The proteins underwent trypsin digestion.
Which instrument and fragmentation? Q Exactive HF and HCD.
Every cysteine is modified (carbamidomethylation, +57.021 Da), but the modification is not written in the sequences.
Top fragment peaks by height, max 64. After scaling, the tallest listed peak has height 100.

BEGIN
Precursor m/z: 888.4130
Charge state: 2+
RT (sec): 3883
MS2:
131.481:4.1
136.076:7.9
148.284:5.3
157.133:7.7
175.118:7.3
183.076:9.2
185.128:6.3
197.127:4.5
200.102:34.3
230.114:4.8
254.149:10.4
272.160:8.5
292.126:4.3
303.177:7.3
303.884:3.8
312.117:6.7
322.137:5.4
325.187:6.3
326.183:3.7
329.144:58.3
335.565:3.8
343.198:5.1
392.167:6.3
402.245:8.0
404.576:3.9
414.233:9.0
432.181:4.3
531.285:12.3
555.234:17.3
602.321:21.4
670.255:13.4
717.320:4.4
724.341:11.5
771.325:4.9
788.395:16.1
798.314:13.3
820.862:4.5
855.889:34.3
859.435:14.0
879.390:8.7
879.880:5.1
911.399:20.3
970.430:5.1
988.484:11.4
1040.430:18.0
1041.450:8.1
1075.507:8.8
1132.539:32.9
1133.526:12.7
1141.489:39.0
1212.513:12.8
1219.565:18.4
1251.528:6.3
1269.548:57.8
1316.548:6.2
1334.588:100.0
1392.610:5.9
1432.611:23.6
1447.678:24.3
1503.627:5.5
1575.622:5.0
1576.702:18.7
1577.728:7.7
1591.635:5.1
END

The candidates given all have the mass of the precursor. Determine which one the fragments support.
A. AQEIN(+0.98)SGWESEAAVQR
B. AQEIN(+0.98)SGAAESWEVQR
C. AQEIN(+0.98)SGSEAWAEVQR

C.

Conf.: firm
Fragment assignments: 175.118 [y1+ +R], 303.177 [y2+ +Q], 402.245 [y3+ +V], 531.285 [y4+ +E], 602.321 [y5+ +A], 788.395 [y6+ +W], 859.435 [y7+ +A], 988.484 [y8+ +E], 1075.507 [y9+ +S], 1132.539 [y10+ +G], 1219.565 [y11+ +S], 1334.588 [y12+ +N(+0.98)], 1447.678 [y13+ +I], 724.341 [y13++], 1576.702 [y14+ +E], 200.102 [b2+ +AQ], 329.144 [b3+ +E], 183.076 [b2-NH3+], 312.117 [b3-NH3+], 771.325 [b8-NH3+]